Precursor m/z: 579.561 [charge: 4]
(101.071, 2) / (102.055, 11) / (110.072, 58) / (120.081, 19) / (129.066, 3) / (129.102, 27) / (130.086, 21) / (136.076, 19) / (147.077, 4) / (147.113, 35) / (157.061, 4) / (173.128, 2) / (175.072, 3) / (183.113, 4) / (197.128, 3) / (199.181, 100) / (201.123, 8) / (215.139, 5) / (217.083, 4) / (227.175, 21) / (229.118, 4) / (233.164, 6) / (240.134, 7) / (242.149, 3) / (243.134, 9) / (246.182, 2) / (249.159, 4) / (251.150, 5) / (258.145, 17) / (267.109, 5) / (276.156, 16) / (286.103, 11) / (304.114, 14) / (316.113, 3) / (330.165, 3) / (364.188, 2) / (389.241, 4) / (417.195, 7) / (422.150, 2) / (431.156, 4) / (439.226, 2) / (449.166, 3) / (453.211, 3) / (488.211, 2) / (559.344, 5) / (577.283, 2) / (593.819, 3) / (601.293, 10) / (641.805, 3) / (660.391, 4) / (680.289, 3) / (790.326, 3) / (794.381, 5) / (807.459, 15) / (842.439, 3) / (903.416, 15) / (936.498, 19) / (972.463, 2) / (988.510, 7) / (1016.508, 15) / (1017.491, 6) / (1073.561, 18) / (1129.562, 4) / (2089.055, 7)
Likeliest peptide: LLSSDERQSIIHEFTGLLEK - 99%
Formula: C102H167N27O34
Theoretical neutral mass: 2314.2169 Da
Bonds covered: 10 of 19
Protein match: Coproheme decarboxylase (chdC, P39645)
Neutral mass: 2314.215 Da
Explained peaks:
ion	m/z
immonium Q	101.07
immonium E	102.06
immonium H	110.07
immonium F	120.08
y1-18	129.10
y1-17	130.09
int SS-28	147.08
y1	147.11
int SS-18	157.06
int LS-28	173.13
int SS	175.07
int LS-18	183.11
a2	199.18
int LS	201.12
int LE-28	215.14
b2	227.18
int LE	243.13
int IH	251.15
y2-18	258.15
int HE	267.11
y2	276.16
y3	389.24
int SDER	488.21
y5	559.34
y6	660.39
y7	807.46
y8	936.50
a9	988.51
b9	1016.51
y9	1073.56
y18	2089.06

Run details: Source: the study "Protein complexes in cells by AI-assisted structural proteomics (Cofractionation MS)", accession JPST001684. Organism: Bacillus subtilis subsp. subtilis str. 168. Recorded for this sample: strain: 168. For digestion, trypsin was used. Tandem mass spectra were obtained on Q Exactive.